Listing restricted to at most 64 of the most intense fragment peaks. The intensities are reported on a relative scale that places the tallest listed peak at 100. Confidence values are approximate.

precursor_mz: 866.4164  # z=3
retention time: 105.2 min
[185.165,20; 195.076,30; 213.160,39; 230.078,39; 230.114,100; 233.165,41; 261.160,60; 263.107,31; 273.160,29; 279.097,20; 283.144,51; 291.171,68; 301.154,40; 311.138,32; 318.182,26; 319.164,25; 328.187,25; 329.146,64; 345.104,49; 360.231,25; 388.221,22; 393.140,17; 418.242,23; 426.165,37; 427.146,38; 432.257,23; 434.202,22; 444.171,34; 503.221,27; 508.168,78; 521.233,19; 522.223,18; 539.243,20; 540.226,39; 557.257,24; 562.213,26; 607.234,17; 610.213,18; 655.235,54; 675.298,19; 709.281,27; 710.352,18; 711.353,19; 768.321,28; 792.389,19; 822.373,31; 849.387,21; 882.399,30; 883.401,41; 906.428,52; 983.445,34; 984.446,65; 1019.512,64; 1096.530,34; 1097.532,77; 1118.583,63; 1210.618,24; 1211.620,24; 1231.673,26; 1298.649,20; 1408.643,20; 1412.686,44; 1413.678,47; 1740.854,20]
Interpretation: TQFGLFYSGDSYIVLNTTGDKDR
Reliability: probable, 90%
Alternative assignments: none
Mods: none
Precursor error: -6.6 ppm
Intensity explained: 23%
Bond coverage: 9 of 22
Precursor neutral mass: 2596.227 Da
Stretches of unproven order: T1-Q2, F3-G4, L5-Y7, S8-Y12, T17-D20, K21-R23
Explained peaks:
b2	230.114
int(GDK)	301.154
int(FGL)	318.182
y3	418.242
b4	434.202
y7	792.389
y8	906.428
b9-NH3	984.446
y9	1019.512
y10	1118.583
y11	1231.673
y16	1740.854

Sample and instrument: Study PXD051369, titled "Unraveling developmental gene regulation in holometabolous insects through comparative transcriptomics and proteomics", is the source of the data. The sample was obtained from Bombyx mori. Recorded for this sample: material: whole animal; time: egg, freshly laid (white); stage: egg. The peptides result from digestion with trypsin. MS/MS on Orbitrap Exploris 480, fragmentation by HCD.